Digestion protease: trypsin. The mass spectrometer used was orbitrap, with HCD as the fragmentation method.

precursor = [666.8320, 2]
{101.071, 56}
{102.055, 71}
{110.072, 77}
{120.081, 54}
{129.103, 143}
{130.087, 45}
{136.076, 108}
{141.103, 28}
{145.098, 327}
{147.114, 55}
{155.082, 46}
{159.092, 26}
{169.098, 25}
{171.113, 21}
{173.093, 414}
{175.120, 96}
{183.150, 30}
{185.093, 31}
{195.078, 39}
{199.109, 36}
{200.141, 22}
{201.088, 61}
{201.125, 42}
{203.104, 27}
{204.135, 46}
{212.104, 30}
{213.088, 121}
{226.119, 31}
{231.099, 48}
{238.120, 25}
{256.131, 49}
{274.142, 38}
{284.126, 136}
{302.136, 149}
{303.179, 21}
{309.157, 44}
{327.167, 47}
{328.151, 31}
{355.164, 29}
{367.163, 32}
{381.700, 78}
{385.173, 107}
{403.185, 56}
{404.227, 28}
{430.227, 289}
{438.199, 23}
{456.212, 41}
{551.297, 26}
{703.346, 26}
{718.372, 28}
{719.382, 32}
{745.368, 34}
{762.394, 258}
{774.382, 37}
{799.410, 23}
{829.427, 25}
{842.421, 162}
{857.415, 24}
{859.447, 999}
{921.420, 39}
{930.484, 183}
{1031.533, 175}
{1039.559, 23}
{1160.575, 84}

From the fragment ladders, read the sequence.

The precursor has m/z 666.8320 and charge 2+, which gives a neutral mass of 1331.649 Da.

Starting from water plus a proton (19.018), the y series reads from the C-terminus:
y1 175.120: +156.102 = R
y2 303.179: +128.059 = Q
y3 404.227: +101.048 = T
y4 551.297: +147.070 = F
y6 762.394: +211.097 = tentatively N + P, order unknown
y7 859.447: +97.053 = P
y8 930.484: +71.037 = A
y9 1031.533: +101.049 = T
y10 1160.575: +129.042 = E
How far from the last y ion to MH+? 172.08 = tentatively A + T, order unknown

In the b series, reading runs from the N-terminus and begins at a proton (1.007):
b2 173.093: +172.086 = tentatively A + T, order unknown
b3 302.136: +129.043 = E
b4 403.185: +101.049 = T

From these steps alone: [gap 172.086]ETAP[gap 211.097]FTQR.

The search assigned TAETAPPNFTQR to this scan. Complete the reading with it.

172.086 Da is TA, whose residues add up to 172.085.
211.097 Da is PN, whose residues add up to 211.096.
Peptide mass: 1331.647 Da (calculated).

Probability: 99%
Marked peaks: imm Q 101.071, imm E 102.055, imm F 120.081, internal AP-CO 141.103, a(2) 145.098, b(2)-H2O 155.082, internal AP 169.098, b(2) 173.093, y(1) 175.120, internal AE 201.088, internal ET-CO 203.104, internal PN 212.104, internal ET-H2O 213.088, internal ET 231.099, a(3) 274.142, b(3)-H2O 284.126, b(3) 302.136, y(2) 303.179, internal PPN 309.157, y(6)^2+ 381.700, b(4)-H2O 385.173, b(4) 403.185, y(3) 404.227, y(7)^2+ 430.227, b(5)-H2O 456.212, y(4) 551.297, y(6)-NH3 745.368, y(6) 762.394, y(7)-NH3 842.421, y(7) 859.447, y(8) 930.484, y(9) 1031.533, y(10) 1160.575